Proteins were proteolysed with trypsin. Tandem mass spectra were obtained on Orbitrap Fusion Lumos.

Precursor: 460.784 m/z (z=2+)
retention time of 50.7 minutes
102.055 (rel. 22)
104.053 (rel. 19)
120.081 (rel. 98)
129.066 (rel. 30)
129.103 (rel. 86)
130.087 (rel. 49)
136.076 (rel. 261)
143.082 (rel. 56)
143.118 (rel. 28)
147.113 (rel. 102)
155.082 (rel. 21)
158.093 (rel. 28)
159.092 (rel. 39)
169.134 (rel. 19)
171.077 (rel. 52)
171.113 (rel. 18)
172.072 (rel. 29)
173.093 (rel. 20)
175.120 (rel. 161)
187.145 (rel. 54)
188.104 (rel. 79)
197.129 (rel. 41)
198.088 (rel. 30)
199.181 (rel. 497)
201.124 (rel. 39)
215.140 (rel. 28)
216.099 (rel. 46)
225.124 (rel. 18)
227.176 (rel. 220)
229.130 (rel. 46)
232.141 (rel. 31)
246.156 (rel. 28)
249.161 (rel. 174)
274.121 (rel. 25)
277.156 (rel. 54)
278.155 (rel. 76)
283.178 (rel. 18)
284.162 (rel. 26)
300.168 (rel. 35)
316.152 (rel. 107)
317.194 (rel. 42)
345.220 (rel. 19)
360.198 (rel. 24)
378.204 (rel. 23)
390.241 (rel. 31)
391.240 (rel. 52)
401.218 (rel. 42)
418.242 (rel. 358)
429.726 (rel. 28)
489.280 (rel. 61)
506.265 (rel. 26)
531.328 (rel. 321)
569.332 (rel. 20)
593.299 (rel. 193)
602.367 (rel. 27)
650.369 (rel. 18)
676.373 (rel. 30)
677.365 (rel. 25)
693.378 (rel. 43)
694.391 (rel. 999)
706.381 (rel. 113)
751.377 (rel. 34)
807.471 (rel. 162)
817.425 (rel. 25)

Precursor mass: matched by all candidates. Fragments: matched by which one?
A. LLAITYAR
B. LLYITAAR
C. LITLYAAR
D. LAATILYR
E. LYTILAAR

B, namely LLYITAAR.

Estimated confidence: 99%
What each peak is: 136.076 (immonium Y), 143.082 (internal AA), 155.082 (internal TA-18), 158.093 (y1-17), 173.093 (internal TA), 175.120 (y1), 187.145 (internal IT-28), 197.129 (internal IT-18), 199.181 (a2), 215.140 (internal IT), 227.176 (b2), 229.130 (y2-17), 246.156 (y2), 249.161 (internal LY-28), 277.156 (internal LY), 300.168 (y3-17), 317.194 (y3), 378.204 (internal YIT), 390.241 (b3), 401.218 (y4-17), 418.242 (y4), 531.328 (y5), 677.365 (y6-17), 694.391 (y6), 807.471 (y7)